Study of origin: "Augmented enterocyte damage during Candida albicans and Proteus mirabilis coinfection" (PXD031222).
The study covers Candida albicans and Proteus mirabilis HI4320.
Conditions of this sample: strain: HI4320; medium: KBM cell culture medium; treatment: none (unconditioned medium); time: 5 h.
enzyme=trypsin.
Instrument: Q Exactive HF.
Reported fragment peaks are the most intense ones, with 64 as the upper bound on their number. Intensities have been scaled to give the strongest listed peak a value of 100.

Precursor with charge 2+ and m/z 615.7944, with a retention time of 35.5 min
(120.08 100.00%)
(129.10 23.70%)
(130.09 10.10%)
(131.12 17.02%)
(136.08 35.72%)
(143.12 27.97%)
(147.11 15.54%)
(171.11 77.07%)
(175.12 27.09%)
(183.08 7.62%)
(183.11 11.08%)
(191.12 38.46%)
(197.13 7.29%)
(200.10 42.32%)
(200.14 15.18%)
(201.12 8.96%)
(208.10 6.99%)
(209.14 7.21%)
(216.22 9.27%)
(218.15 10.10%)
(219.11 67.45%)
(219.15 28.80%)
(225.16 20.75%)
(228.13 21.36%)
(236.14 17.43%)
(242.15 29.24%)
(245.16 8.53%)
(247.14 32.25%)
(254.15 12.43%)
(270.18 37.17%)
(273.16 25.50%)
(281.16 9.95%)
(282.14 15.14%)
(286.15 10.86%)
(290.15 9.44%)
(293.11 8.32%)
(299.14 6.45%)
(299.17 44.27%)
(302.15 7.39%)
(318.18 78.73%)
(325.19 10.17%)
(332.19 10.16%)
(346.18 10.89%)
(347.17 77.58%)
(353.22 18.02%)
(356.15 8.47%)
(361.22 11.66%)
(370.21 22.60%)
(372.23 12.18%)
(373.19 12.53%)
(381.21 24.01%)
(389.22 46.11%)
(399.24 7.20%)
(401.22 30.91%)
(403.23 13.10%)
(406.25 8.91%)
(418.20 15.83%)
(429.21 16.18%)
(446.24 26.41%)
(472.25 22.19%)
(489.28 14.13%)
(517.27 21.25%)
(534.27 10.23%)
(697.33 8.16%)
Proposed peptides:
* IQEYYMANAK [90%]
Mods: none; Monoisotopic mass: 1229.5751 Da; Error: -0.7 ppm; Intensity explained: 12%; Backbone bonds with an ion: 7 of 9; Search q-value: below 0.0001; Taxon: Proteus mirabilis
Identified fragments: y1-H2O = 129.10 | y1-NH3 = 130.09 | imm(Y) = 136.08 | y1 = 147.11 | y2-NH3 = 201.12 | y2 = 218.15 | b2 = 242.15 | y3 = 332.19 | y4 = 403.23 | y5 = 534.27 | y6 = 697.33